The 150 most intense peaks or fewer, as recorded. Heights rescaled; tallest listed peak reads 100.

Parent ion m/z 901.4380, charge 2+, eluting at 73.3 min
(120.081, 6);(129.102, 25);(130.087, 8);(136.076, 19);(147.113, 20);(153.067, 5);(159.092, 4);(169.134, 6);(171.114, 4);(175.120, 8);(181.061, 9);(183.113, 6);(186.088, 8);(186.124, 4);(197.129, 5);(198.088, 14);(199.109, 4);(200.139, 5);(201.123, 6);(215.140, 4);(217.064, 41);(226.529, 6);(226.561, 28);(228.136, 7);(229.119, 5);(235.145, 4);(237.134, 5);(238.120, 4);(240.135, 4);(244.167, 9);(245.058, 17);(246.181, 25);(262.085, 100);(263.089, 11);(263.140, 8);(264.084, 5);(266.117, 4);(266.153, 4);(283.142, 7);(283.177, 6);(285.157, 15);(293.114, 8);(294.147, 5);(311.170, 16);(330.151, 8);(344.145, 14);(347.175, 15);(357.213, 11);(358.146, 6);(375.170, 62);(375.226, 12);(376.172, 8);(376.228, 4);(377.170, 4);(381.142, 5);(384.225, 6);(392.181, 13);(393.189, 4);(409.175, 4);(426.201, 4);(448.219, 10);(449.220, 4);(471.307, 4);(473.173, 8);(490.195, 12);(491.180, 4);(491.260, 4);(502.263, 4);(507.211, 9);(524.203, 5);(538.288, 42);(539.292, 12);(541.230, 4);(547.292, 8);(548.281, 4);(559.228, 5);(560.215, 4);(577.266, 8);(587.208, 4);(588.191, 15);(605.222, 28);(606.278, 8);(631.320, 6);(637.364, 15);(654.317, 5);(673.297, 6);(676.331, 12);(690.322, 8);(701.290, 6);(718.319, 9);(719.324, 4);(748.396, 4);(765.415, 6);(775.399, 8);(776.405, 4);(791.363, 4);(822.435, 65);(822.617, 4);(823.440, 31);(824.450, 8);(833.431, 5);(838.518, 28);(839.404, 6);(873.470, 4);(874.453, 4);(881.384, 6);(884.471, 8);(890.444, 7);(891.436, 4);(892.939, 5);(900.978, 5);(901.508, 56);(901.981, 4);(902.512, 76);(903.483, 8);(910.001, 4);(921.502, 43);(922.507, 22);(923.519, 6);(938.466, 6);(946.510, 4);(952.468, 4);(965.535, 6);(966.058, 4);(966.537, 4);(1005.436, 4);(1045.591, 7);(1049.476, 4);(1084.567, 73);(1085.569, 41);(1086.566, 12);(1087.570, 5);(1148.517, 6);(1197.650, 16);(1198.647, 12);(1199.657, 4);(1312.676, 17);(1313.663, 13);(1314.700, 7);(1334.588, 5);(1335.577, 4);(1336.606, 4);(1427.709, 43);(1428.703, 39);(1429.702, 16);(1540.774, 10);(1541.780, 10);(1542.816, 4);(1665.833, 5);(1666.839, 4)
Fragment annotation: y1 +K = 147.11, y2 +V = 246.18, y3 +E = 375.23, y4 +Y = 538.29, y6 +QV = 765.42, y7 +G = 822.44, y8 +V = 921.50, y9 +Y = 1084.57, y10 +I = 1197.65, y11 +D = 1312.68, y12 +D = 1427.71, y13 +I = 1540.77, b2 +M(ox)N = 262.09, b3 +I = 375.17, b4 +D = 490.20, b5 +D = 605.22, y1-H2O = 129.10, y1-NH3 = 130.09, y3-H2O = 357.21, y6-NH3 = 748.40, y8-H2O = 903.48, b2-CH4SO = 198.09, b2-NH3 = 245.06, b3-CH4SO = 311.17, b3-NH3 = 358.15, b4-CH4SO = 426.20, b4-NH3 = 473.17, b5-H2O = 587.21, b5-NH3 = 588.19, a3 = 347.18, internal GQ = 186.09, internal NI-CO = 200.14, internal ID-CO = 201.12, internal NI = 228.14, internal ID = 229.12, internal YV-CO = 235.15, internal YV = 263.14, internal VGQ = 285.16, internal YE = 293.11, internal IDD = 344.15, internal VGQV = 384.23, internal DIY = 392.18, internal YVGQ = 448.22, internal DDIY = 507.21, Y immonium = 136.08, b2+i = 263.09, b3+i = 376.17, y3+i = 376.23, internal DIY+i = 393.19, internal YVGQ+i = 449.22, y4+i = 539.29, y7+i = 823.44, y7+2i = 824.45, y8+i = 922.51, y8+2i = 923.52, y9+i = 1085.57, y9+2i = 1086.57, y9+3i = 1087.57, y10+i = 1198.65, y10+2i = 1199.66, y12+i = 1428.70, y12+2i = 1429.70, y13+i = 1541.78
Best candidate: M(ox)NIDDIYVGQVYEVK (near certain)
Modified residues: oxidation on M1
Elemental formula: C80H124N18O27S
Calculated mass: 1800.8604 Da
Precursor error: +0.6 ppm
Matched intensity: 62%
Protein: Acyl dehydratase (Ferpe_0542, H9UAY7)
Species: Fervidobacterium pennivorans
Precursor neutral mass: 1800.861 Da
Stretches of unproven order: M1-N2, Q10-V11

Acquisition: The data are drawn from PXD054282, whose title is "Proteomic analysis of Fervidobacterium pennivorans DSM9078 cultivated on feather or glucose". The sample analysed here came from Fervidobacterium pennivorans DSM 9078. Recorded for this sample: strain: DSM 9078; genome: CP003260. The digest was prepared with trypsin. The instrument used was Orbitrap Exploris 480.